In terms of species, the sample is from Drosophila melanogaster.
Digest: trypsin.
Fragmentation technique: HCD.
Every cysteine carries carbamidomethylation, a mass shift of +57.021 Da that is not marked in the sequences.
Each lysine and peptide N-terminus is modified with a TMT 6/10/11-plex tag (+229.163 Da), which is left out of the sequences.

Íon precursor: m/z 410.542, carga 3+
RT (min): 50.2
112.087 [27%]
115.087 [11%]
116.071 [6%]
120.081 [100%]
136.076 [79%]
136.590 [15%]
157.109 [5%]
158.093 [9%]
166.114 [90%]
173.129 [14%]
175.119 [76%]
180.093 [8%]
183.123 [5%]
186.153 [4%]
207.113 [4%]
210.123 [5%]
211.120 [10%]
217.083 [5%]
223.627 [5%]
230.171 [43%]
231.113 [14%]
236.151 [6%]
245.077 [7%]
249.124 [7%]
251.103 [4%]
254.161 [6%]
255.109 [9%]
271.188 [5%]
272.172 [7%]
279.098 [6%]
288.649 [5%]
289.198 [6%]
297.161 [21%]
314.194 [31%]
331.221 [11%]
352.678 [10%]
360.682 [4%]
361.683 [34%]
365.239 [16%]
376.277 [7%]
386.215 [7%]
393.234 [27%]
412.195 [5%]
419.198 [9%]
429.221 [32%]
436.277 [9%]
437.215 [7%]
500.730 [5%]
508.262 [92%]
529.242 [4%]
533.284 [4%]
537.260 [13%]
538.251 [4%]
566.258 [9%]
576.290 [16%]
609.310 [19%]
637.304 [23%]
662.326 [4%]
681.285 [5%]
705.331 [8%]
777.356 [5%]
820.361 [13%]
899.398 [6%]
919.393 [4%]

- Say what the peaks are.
  175.12 (y1 +R) | 331.22 (y2 +R) | 166.11 (y2++) | 223.63 (y3++ +D) | 297.16 (y4++ +F) | 361.68 (y5++ +E) | 419.20 (y6++ +D) | 393.23 (b1 +Y) | 508.26 (b2 +D) | 637.30 (b3 +E) | 899.40 (b5 +FD) | 157.11 (y1-H2O) | 158.09 (y1-NH3) | 314.19 (y2-NH3) | 429.22 (y3-NH3) | 576.29 (y4-NH3) | 288.65 (y4-NH3++) | 705.33 (y5-NH3) | 352.68 (y5-H2O++) | 820.36 (y6-NH3) | 365.24 (a1) | 609.31 (a3) | 217.08 (int(DE-CO)) | 245.08 (int(DE)) | 112.09 (R-NH3 immonium) | 120.08 (F immonium) | 136.08 (Y immonium) | 230.17 (intact tag)

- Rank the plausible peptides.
  #1 YDEFDRR, probability 0.99

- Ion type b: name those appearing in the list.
  b1, b2, b3 and b5.

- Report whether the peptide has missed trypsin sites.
  1, after R6.

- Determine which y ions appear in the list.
  y1, y2, y3, y4, y5 and y6.